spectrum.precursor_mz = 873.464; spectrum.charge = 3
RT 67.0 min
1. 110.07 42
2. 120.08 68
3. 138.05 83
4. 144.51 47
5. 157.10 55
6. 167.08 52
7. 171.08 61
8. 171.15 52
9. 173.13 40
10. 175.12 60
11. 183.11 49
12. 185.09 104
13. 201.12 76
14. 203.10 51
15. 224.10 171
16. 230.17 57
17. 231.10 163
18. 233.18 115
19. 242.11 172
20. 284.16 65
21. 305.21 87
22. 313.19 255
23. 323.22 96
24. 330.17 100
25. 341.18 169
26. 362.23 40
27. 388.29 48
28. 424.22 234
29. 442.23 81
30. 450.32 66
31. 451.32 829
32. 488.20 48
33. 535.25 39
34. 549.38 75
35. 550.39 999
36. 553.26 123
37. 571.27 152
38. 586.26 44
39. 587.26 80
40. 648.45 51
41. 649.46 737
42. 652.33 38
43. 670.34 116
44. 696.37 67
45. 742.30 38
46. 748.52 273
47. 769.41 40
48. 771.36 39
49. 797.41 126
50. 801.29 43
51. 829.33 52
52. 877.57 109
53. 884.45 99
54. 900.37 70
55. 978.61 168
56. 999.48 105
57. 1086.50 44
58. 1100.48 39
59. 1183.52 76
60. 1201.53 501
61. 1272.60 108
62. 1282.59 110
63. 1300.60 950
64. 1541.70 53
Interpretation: VTTVASHTSDSDVPSGVTEVVVK(tmtpro) (confident, 99%)
Elemental formula: C106[13C]7H189N27[15N]2O41 | Bonds covered: 15 of 22 | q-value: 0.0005 | Protein: Clusterin (CLU, P10909) | Protein positions: 386-408 | Protein's organism: Homo sapiens | Measured neutral mass: 2617.370 Da
What each peak is:
immonium H 110.07
int. GV 157.10
int. PS-H2O 167.08
a2 173.13
b2-H2O 183.11
int. PS 185.09
b2 201.12
int. TT 203.10
int. PSG-H2O 224.10
int. TE 231.10
int. PSG 242.11
b3-H2O 284.16
cleaved tag 305.21
int. VTE 330.17
int. VPSG 341.18
int. PSGVT 442.23
y1 451.32
y2 550.39
int. PSGVTE 571.27
y3 649.46
b7 696.37
y4 748.52
b16^2+ 771.36
b8 797.41
y5 877.57
b9 884.45
y6 978.61
b10 999.48
b11 1086.50
b12-H2O 1183.52
b12 1201.53
a13 1272.60
b13-H2O 1282.59
b13 1300.60
b16 1541.70

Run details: The sample is from Homo sapiens. Proteins were subjected to digestion with trypsin. Which instrument and fragmentation? Orbitrap Exploris 480 and HCD.